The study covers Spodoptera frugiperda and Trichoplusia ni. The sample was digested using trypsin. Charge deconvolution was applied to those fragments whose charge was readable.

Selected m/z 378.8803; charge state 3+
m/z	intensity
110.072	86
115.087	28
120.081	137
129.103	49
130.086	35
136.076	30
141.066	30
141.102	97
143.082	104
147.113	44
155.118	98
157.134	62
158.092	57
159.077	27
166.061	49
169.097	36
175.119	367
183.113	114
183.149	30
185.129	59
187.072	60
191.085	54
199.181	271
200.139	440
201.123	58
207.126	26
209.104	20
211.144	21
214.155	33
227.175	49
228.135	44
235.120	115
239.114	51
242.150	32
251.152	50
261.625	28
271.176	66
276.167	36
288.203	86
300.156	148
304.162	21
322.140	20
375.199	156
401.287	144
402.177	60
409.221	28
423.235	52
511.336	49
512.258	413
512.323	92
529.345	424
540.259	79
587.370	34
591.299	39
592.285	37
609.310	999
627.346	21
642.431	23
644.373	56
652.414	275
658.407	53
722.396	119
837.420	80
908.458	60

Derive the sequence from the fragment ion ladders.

Converting the precursor at m/z 378.8803 (3+) to neutral mass gives 1133.619 Da.

Starting from water plus a proton (19.018), the y series reads from the C-terminus:
y1 175.119: +156.101 = R
y2 304.162: +129.043 = E
y3 375.199: +71.037 = A
y4 512.258: +137.059 = H
y5 609.310: +97.052 = P
y6 722.396: +113.086 = L/I
y7 837.420: +115.024 = D
y8 908.458: +71.038 = A
Remaining mass between the last y ion and MH+: 226.17 = a gap consistent with L/I + L/I

What the steps support is (226.17 Da)ADLPHAER; they leave the rest open. Mass does not tell L from I, so L stands for either.

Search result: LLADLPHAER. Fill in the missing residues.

The gap of 226.17 is LL, calculated 226.168.
Total: 1133.619 Da calculated, 1133.619 Da from the precursor.

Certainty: confident, 99%
Fragment annotation: 609.310 y(5) | 512.258 y(4) | 175.119 y(1) | 199.181 a(2) | 375.199 y(3) | 300.156 int(LAD) | 722.396 y(6) | 235.120 int(PH) | 110.072 imm(H) | 837.420 y(7) | 157.134 int(LA-CO) | 187.072 int(AD) | 908.458 y(8) | 185.129 int(LA) | 158.092 y(1)-NH3 | 227.175 b(2) | 591.299 y(5)-H2O | 592.285 y(5)-NH3 | 183.149 int(LP-CO) | 159.077 int(AD-CO) | 207.126 int(PH-CO) | 304.162 y(2) | 211.144 int(LP) | 209.104 int(HA)